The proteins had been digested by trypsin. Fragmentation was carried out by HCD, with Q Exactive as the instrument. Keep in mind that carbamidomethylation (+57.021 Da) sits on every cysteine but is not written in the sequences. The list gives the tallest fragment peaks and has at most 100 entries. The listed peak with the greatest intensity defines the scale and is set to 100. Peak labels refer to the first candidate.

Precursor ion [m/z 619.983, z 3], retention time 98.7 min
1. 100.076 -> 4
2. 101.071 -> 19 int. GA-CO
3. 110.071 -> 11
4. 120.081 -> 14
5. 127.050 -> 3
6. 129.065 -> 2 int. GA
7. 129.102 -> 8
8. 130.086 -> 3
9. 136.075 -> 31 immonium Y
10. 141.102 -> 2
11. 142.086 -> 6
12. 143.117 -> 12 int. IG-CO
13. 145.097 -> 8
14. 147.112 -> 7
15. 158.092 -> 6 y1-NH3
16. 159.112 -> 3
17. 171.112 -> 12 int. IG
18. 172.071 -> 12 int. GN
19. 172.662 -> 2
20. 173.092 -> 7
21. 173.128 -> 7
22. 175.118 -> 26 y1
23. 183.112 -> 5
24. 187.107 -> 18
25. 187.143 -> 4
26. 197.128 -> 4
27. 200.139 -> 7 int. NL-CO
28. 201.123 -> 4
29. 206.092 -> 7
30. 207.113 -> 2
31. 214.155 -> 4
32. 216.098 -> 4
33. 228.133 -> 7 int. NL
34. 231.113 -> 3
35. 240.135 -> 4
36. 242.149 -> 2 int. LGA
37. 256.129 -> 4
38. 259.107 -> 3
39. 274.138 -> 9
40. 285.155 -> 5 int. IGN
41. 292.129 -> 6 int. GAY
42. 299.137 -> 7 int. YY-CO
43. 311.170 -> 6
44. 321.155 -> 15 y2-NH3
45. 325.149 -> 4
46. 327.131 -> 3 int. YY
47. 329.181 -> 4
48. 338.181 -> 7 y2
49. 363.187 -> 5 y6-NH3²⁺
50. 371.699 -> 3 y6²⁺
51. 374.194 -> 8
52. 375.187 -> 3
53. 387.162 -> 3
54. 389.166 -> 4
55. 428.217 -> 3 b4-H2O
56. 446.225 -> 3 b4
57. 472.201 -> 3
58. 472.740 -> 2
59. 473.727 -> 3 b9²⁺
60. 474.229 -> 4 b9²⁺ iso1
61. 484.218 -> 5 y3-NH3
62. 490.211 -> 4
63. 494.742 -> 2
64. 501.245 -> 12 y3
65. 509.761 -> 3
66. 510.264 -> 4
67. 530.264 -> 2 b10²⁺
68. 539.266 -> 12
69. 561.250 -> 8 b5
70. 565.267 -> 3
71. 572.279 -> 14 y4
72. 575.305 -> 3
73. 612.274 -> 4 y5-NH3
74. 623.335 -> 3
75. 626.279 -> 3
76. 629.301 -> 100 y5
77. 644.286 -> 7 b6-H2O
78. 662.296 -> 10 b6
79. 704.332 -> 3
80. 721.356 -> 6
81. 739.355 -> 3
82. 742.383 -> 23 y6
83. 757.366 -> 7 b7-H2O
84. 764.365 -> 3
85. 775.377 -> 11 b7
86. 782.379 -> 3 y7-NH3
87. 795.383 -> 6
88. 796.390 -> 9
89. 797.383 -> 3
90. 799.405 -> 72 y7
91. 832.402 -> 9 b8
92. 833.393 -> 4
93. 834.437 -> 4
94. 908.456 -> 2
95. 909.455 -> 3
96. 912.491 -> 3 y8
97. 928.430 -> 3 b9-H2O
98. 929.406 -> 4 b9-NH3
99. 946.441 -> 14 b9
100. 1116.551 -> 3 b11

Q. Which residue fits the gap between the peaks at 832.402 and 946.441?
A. A residue mass of 114.043, that of asparagine (N), matches the observed gap of 114.039.

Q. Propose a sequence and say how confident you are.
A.
- ETSKDTIGNLGLGAYYR (0.99)

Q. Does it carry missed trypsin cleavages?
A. Yes: after K4 (1 in all).